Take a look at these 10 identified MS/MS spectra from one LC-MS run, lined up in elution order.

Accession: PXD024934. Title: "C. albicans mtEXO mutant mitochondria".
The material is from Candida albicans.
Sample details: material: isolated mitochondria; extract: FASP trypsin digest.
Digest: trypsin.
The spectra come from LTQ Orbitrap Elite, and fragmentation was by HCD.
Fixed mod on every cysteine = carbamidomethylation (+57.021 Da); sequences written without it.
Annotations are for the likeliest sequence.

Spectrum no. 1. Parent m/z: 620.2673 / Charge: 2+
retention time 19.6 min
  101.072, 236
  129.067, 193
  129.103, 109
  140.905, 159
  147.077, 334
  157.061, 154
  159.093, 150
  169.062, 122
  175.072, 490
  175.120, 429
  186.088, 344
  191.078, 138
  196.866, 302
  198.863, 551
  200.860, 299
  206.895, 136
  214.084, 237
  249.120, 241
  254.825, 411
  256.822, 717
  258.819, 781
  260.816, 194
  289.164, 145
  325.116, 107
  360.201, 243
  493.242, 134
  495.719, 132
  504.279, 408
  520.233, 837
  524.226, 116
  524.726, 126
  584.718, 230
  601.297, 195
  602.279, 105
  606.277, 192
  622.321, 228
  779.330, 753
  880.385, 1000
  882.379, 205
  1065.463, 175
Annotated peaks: 175.120 y1 +R | 289.164 y2 +N | 360.201 y3 +A | 520.233 y4 +C | 779.330 y6 +CV | 880.385 y7 +T | 1065.463 y9 +GQ | 175.072 b2 +SS | 602.279 y5-NH3 | 495.719 y8-H2O 2+ | 524.226 y9-H2O 2+ | 524.726 y9-NH3 2+ | 157.061 b2-H2O | 214.084 b3-H2O | 147.077 a2 | 186.088 int. GQ | 101.072 immonium Q
Proposed peptides:
  SSGQTCVCANR: firm
Formula: C45H78N18O19S2
Error: +5.5 ppm
Intensity explained: 49%

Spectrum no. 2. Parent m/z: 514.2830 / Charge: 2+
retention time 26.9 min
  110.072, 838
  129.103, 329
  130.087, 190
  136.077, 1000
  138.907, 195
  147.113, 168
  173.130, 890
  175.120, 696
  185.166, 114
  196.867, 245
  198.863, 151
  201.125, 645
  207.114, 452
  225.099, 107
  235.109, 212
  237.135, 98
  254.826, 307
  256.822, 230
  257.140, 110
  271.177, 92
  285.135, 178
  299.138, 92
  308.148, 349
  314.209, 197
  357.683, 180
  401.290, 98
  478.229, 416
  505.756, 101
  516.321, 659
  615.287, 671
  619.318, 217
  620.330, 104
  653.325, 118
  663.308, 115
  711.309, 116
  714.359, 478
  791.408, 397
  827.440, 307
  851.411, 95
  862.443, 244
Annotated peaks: 175.120 y1 +R | 478.229 y4 +STD | 615.287 y5 +H | 308.148 y5 2+ | 714.359 y6 +V | 357.683 y6 2+ | 827.440 y7 +I | 201.125 b2 +SI | 314.209 b3 +I | 173.130 a2 | 225.099 int. HS | 237.135 int. VH | 110.072 immonium H
Proposed peptides:
  SIIVHSTDR: firm
Formula: C43H74N14O15
Error: +5.5 ppm
Intensity explained: 48%

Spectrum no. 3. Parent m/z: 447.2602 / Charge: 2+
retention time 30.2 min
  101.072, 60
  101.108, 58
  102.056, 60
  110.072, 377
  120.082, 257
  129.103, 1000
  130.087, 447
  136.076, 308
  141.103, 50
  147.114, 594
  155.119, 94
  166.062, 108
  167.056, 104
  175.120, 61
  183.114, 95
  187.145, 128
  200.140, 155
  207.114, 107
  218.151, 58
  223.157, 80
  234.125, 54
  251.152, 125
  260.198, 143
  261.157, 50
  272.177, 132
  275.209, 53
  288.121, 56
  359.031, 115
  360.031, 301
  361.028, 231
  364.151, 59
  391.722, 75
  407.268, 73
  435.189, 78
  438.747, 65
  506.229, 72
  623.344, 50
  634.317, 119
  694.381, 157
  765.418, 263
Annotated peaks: 147.114 y1 +K | 260.198 y2 +I | 407.268 y3 +F | 623.344 y5 +SE | 694.381 y6 +A | 765.418 y7 +A | 200.140 b2 +KA | 634.317 b6 | 129.103 y1-H2O | 130.087 y1-NH3 | 183.114 b2-NH3 | 101.108 a1 | 438.747 parent-NH3 2+ | 288.121 int. ASE | 364.151 int. SEF | 435.189 int. ASEF | 102.056 immonium E | 120.082 immonium F
Proposed peptides:
  KAASEFIK: firm
Formula: C41H68N10O12
Error: +4.5 ppm
Intensity explained: 58%

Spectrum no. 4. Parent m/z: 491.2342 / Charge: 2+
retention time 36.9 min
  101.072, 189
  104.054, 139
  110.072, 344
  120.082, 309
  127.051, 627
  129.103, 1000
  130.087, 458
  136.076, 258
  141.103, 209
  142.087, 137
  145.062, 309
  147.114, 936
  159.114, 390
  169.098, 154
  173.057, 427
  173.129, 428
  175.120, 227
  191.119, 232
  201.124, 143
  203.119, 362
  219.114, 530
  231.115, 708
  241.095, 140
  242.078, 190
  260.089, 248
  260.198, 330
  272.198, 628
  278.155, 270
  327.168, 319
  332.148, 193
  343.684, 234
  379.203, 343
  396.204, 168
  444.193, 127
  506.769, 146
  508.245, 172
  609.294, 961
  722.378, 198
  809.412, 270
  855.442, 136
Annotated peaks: 147.114 y1 +K | 278.155 y2 +M | 379.203 y3 +T | 508.245 y4 +E | 609.294 y5 +T | 722.378 y6 +L | 809.412 y7 +S | 173.057 b2 +GD | 260.089 b3 +S | 129.103 y1-H2O | 130.087 y1-NH3 | 396.204 y7-H2O 2+ | 242.078 b3-H2O | 145.062 a2 | 332.148 int. TET | 104.054 immonium M
Proposed peptides:
  GDSLTETMK: firm
Formula: C39H68N10O17S
Error: +5.5 ppm
Intensity explained: 46%

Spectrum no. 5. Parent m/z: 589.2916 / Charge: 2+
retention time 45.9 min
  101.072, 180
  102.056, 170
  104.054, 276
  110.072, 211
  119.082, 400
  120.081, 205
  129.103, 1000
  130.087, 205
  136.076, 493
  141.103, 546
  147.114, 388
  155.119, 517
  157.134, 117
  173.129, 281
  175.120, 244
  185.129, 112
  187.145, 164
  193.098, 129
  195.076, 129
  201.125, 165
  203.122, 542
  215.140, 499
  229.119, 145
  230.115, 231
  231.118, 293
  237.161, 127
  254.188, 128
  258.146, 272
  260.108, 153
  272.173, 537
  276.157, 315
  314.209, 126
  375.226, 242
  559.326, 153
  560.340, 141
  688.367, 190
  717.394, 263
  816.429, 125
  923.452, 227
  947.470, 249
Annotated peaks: 147.114 y1 +K | 688.367 y6 | 816.429 y7 +Q | 947.470 y8 +M | 231.118 b2 +VM | 129.103 y1-H2O | 130.087 y1-NH3 | 203.122 a2 | 101.072 immonium Q | 102.056 immonium E | 104.054 immonium M
Proposed peptides:
  VMMQIQEGNK: good
Formula: C48H84N14O16S2
Error: +4.7 ppm
Intensity explained: 33%

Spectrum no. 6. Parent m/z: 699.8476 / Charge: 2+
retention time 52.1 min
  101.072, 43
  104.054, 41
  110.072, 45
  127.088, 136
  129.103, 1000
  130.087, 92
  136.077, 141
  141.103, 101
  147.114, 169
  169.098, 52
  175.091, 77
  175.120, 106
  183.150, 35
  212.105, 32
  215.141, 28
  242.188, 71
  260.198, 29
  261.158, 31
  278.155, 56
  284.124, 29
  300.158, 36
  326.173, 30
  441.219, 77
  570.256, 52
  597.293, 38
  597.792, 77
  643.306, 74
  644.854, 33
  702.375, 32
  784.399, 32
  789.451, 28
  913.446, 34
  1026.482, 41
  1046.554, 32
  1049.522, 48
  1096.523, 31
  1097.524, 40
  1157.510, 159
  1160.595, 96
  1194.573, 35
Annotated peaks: 147.114 y1 +K | 278.155 y2 +M | 441.219 y3 +Y | 784.399 y6 +TLE | 913.446 y7 +E | 1157.510 y9 +DE | 643.306 y10 2+ +K | 242.188 b2 +LK | 129.103 y1-H2O | 130.087 y1-NH3 | 597.293 b5-H2O | 104.054 immonium M | 136.077 immonium Y
Proposed peptides:
  LKDEETLEYMK: firm
Formula: C61H99N13O22S
Error: +4.2 ppm
Intensity explained: 59%

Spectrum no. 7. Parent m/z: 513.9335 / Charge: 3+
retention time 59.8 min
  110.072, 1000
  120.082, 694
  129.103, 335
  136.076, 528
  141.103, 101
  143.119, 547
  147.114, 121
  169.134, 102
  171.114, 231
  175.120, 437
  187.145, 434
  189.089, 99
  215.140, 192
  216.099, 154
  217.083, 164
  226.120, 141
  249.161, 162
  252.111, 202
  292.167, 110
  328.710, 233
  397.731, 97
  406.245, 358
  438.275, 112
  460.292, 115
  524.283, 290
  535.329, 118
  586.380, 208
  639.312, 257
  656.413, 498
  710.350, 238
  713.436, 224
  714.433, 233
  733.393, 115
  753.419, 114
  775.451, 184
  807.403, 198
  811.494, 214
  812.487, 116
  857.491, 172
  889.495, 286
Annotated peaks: 175.120 y1 +R | 524.283 y4 +SVY | 639.312 y5 +D | 710.350 y6 +A | 807.403 y7 +P | 215.140 b2 +TL | 733.393 b6 | 187.145 a2 | 120.082 immonium F | 136.076 immonium Y
Proposed peptides:
  TLKENFPADSVYR: firm
Formula: C69H106N18O22
Error: +3.7 ppm
Intensity explained: 33%

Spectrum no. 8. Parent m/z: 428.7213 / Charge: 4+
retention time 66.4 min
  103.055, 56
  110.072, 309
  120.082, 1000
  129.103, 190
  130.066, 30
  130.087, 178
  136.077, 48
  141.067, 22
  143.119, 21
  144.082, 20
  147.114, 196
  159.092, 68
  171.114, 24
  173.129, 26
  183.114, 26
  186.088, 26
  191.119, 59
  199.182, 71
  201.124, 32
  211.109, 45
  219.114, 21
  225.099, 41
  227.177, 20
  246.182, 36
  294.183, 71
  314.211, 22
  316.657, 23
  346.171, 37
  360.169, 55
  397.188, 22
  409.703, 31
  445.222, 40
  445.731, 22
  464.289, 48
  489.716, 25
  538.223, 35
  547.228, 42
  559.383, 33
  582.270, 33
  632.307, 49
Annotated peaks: 147.114 y1 +K | 246.182 y2 +V | 559.383 y5 +SIL | 219.114 b2 +FA | 129.103 y1-H2O | 130.087 y1-NH3 | 191.119 a2 | 173.129 int. SI-CO | 183.114 int. SI-H2O | 186.088 int. AN | 199.182 int. IL-CO | 201.124 int. SI | 225.099 int. SH | 227.177 int. IL | 110.072 immonium H | 120.082 immonium F | 159.092 immonium W
Proposed peptides:
  FANSHDASWHSILVK: good
Formula: C78H114N22O22
Error: +4.8 ppm
Intensity explained: 74%

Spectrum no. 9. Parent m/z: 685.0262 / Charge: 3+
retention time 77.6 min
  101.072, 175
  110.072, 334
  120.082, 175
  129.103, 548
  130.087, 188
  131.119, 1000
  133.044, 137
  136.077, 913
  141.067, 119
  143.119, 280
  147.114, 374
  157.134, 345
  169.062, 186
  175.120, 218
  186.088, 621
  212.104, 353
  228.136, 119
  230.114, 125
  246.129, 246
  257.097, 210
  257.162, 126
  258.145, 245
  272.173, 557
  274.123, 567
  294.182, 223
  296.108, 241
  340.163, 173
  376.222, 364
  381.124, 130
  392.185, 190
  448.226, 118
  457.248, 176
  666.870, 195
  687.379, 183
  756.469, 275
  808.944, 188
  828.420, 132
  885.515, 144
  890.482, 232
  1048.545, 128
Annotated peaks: 147.114 y1 +K | 376.222 y3 +TQ | 756.469 y7 | 885.515 y8 +E | 666.870 y12 2+ | 808.944 y15 2+ +GLN | 890.482 y16 2+ +Y | 274.123 b2 +LC | 129.103 y1-H2O | 130.087 y1-NH3 | 257.162 y2-H2O | 258.145 y2-NH3 | 246.129 a2 | 381.124 int. CYG | 101.072 immonium Q | 110.072 immonium H | 133.044 immonium C(cam) | 136.077 immonium Y
Proposed peptides:
  LCYGLNPNHVEPVAITQK: good
Formula: C91H145N25O27S
Error: +5.1 ppm
Intensity explained: 48%

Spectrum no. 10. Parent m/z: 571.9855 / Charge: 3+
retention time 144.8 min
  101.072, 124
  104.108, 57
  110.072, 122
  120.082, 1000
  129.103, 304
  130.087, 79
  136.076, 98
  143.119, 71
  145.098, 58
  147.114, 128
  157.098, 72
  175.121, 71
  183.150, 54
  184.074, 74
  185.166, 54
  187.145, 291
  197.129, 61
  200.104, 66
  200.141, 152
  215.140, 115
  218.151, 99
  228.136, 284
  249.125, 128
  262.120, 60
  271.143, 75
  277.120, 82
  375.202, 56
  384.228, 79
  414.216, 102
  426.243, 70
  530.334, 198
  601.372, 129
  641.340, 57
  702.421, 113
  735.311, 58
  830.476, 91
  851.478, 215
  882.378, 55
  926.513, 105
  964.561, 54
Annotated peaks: 175.121 y1 +R | 641.340 y5 | 851.478 y7 +PL | 426.243 y7 2+ | 964.561 y8 +L | 277.120 b2 +FE | 249.125 a2 | 375.202 int. LNF | 110.072 immonium H | 120.082 immonium F
Proposed peptides:
  FELNFVLPLVTHER: good
Formula: C81H124N20O21
Error: +5.6 ppm
Intensity explained: 36%